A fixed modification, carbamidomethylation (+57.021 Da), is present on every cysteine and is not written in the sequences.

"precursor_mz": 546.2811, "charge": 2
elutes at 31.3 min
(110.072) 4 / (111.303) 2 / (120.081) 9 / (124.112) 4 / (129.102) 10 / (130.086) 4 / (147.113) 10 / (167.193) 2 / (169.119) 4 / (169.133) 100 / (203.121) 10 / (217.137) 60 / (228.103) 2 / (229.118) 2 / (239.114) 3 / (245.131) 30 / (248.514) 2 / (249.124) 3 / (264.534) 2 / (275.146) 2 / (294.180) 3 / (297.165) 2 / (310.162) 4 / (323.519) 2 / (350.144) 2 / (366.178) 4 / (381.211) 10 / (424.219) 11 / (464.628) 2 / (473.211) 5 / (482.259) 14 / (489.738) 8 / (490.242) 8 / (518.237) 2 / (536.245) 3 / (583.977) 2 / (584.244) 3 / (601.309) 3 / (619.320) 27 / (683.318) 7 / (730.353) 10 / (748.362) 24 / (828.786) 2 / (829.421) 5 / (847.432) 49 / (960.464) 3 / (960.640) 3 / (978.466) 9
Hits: {"LMVEHTSFK": "high, 99%"}
Bonds covered: 8 of 8 | Order taken from the database: none
Peak annotations:
147.113	y1
294.180	y2
381.211	y3
482.259	y4
619.320	y5
310.162	y5(2+)
748.362	y6
847.432	y7
424.219	y7(2+)
978.466	y8
489.738	y8(2+)
245.131	b2
129.102	y1-18
130.086	y1-17
601.309	y5-18
730.353	y6-18
829.421	y7-18
960.464	y8-18
217.137	a2
229.118	VE internal
239.114	HT internal
366.178	VEH internal
473.211	HTSF internal
110.072	Imm-H
120.081	Imm-F
490.242	y8(2+) isotope

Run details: Taxon: Homo sapiens. Fragment ions were generated by HCD.